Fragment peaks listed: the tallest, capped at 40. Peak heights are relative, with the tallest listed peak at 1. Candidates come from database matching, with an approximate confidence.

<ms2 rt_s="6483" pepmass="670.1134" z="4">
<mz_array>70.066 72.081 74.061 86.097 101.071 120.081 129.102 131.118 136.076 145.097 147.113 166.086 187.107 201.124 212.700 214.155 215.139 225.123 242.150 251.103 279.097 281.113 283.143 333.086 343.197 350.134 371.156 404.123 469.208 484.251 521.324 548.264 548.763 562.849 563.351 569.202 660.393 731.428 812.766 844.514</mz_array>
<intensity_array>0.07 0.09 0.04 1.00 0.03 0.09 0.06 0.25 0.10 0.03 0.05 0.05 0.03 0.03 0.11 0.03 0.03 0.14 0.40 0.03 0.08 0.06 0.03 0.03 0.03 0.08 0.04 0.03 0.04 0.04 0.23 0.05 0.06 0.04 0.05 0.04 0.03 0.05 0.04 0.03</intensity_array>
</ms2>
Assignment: LQTDGTENHLILWDLRPIGLTGSK
Estimated confidence: 60%
Identified fragments: y1 at 147.113, y1^2 at 74.061, y10^2 at 521.324, y22^3 at 812.766, b2 at 242.150, b3 at 343.197, y1-H2O at 129.102, b2-NH3 at 225.123, a2 at 214.155, int(LT) at 215.139, Imm-P at 70.066, Imm-L/I at 86.097, Imm-Q at 101.071
Another precursor seems to contribute: YDAFLASEALIK (2+), giving b2 at 279.097, b3 at 350.134, y6 at 660.393, y7 at 731.428, y8 at 844.514

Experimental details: The specimen is from Cryptococcus neoformans VNI. The study asks how combined iron and copper exposure changes the cytoplasmic proteome of two clinical isolates of Cryptococcus neoformans var. grubii VNI with high and low pathogenicity. Each isolate was grown in minimal medium with or without 50 µM iron plus 500 µM copper, in four biological replicates, and the conditions were compared by label-free quantitative proteomics. Sample details: strain: clinical isolate 2807 (VNI); material: cytoplasmic protein extract of yeast cells; medium: minimal medium. Proteolytic enzyme: trypsin. Measured on Q Exactive HF.